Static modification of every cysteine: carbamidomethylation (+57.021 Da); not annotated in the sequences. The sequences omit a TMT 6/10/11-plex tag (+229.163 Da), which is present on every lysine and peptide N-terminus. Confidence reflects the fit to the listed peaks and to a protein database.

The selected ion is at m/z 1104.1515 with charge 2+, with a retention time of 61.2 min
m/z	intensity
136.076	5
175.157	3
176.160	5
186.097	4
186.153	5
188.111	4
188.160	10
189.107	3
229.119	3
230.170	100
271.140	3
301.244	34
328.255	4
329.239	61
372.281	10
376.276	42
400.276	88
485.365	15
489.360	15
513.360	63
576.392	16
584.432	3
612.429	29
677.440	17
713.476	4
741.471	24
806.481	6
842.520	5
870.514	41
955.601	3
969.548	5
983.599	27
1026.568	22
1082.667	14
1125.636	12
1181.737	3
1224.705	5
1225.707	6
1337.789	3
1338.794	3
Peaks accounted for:
  376.276 y1
  489.360 y2
  576.392 y3
  677.440 y4
  806.481 y5
  969.548 y6
  1026.568 y7
  1125.636 y8
  1224.705 y9
  1337.789 y10
  329.239 b1
  400.276 b2
  513.360 b3
  612.429 b4
  741.471 b5
  870.514 b6
  983.599 b7
  1082.667 b8
  1181.737 b9
  301.244 a1
  372.281 a2
  485.365 a3
  584.432 a4
  713.476 a5
  842.520 a6
  955.601 a7
  229.119 VE internal
  136.076 immonium Y
  230.170 cleaved tag
  1225.707 y9 13C
  1338.794 y10 13C
Possible sequences:
1. VAIVEELVVGYETSLK, 0.99
Mods: only the fixed ones
Chemical formula: C96[13C]8H173N19[15N]2O30
Precursor mass error: +0.8 ppm
Matched intensity: 95%
Source protein: N-alpha-acetyltransferase 15, NatA auxiliary subunit (Naa15, Q80UM3)
Protein positions: 339-354
Organism: Mus musculus
Precursor neutral mass: 2206.288 Da
Order not fixed by the main ion series: none

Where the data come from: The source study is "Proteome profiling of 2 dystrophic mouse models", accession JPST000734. Sample origin: Mus musculus. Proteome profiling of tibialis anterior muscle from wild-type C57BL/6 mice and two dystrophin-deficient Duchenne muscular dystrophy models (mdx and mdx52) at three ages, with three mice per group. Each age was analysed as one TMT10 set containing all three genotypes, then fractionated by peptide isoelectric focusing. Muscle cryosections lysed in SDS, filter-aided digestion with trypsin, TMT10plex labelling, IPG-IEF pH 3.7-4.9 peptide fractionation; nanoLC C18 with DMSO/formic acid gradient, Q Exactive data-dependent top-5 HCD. Experimental condition: strain: C57BL/6 background; material: tibialis anterior muscle; health: mixed: healthy and Duchenne muscular dystrophy models; time: 16 weeks of age; multiplexed genotypes: wild type, mdx, mdx52 (3 mice each); fraction: IEF fraction 36. Proteolytic enzyme: trypsin. For these measurements the instrument was Q Exactive and fragmentation was done by HCD.